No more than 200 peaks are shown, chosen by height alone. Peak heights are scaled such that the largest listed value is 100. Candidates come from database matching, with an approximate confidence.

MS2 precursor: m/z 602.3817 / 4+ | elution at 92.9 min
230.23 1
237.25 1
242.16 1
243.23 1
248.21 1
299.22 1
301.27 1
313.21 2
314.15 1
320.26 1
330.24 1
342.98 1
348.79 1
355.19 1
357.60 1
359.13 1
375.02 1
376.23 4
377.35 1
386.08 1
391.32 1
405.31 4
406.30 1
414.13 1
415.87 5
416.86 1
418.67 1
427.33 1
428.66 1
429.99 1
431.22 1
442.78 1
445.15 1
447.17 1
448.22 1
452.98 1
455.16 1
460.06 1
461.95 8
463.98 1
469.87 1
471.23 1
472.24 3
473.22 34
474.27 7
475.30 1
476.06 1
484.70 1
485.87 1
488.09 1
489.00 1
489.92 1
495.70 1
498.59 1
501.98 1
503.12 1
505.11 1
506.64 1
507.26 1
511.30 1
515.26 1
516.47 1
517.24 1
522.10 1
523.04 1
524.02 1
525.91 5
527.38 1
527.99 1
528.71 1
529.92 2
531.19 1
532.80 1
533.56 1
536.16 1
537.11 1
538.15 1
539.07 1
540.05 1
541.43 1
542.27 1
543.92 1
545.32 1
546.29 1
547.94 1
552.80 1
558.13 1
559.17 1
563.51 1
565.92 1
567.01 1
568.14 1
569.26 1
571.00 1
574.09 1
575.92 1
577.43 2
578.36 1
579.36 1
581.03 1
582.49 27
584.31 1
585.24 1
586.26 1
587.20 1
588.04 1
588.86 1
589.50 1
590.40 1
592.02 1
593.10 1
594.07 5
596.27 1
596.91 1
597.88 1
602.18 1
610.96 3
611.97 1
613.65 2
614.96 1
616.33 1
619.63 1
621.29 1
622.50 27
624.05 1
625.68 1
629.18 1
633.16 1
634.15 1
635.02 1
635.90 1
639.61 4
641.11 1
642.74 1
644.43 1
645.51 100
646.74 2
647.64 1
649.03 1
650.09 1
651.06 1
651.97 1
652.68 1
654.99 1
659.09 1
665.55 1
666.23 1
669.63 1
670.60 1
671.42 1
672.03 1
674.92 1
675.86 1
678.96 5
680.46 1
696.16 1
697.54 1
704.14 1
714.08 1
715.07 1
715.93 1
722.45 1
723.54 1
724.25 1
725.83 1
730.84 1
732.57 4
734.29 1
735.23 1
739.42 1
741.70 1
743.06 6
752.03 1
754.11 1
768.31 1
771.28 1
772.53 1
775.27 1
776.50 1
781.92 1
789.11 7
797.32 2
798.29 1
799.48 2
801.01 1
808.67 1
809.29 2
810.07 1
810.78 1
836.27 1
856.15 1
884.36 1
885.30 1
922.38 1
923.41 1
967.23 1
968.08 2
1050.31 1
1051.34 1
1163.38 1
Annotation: 376.23 y1, 377.35 y1 isotope, 405.31 b6++, 415.87 y3++, 461.95 b7++, 472.24 y4++, 473.22 y2, 474.27 y2 isotope, 525.91 b8++, 582.49 b9++, 594.07 y6++, 610.96 b10++, 622.50 y7++, 639.61 b4, 678.96 y8++, 732.57 b12++, 743.06 y9++, 789.11 b13++
Peptide call: (tmt)-APLQGILQLGQDLK(tmt)PK(tmt)
Posterior probability: 0.99
Modified residues: a TMT 6/10/11-plex tag on the N-terminus, a TMT 6/10/11-plex tag on K14 and a TMT 6/10/11-plex tag on K16
Elemental formula: C102[13C]12H195N24[15N]3O28
Theoretical neutral mass: 2405.4979 Da
Precursor error: -0.1 ppm
Backbone bonds with an ion: 10 of 15
From protein: Huntingtin-interacting protein 1-related protein (Hip1r, Q9JKY5)
Organism: Mus musculus

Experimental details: Species of origin: Mus musculus. Digestion: trypsin. The technique used to fragment the peptides was CID. Fragment tolerance: 0.5 m/z.